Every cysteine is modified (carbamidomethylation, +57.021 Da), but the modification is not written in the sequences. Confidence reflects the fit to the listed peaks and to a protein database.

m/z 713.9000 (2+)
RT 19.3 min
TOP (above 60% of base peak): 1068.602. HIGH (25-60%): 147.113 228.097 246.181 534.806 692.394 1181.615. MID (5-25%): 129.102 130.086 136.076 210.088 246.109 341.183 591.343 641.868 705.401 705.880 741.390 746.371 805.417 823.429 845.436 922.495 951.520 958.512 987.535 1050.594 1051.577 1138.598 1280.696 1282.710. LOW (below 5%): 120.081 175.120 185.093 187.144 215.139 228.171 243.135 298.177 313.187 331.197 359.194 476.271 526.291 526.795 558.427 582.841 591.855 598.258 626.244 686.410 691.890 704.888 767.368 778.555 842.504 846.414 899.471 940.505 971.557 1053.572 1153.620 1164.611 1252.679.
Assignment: [Carbamyl]-TTLPERPLTEVK, very high
Modifications: carbamylation on the N-terminus; Molecular formula: C62H107N17O21; Share of listed intensity explained: 68%; Protein: Serine/threonine-protein phosphatase 1 regulatory subunit 10 (PPP1R10, Q96QC0); Protein's organism: Homo sapiens; Observed mass: 1425.785 Da; Order taken from the database: P7-L8
Fragment annotation:
147.113	y1
246.181	y2
476.271	y4
686.410	y6
842.504	y7
971.557	y8
1068.602	y9
534.806	y9²⁺
591.343	y10²⁺
641.868	y11²⁺
246.109	b2
359.194	b3
741.390	b6
951.520	b8
526.795	b9²⁺
1181.615	b10
1280.696	b11
129.102	y1-H2O
130.086	y1-NH3
228.171	y2-H2O
1050.594	y9-H2O
1051.577	y9-NH3
526.291	y9-NH3²⁺
582.841	y10-NH3²⁺
228.097	b2-H2O
341.183	b3-H2O
1164.611	b10-NH3
331.197	a3
1153.620	a10
704.888	parent-H2O²⁺
187.144	int TL-CO
215.139	int TL

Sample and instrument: Sample from Homo sapiens. Recorded for this sample: run type: fraction series; strain: HEK293; material: cells; fraction: 08. Proteolysis was carried out with trypsin. Precursor fragmentation: HCD.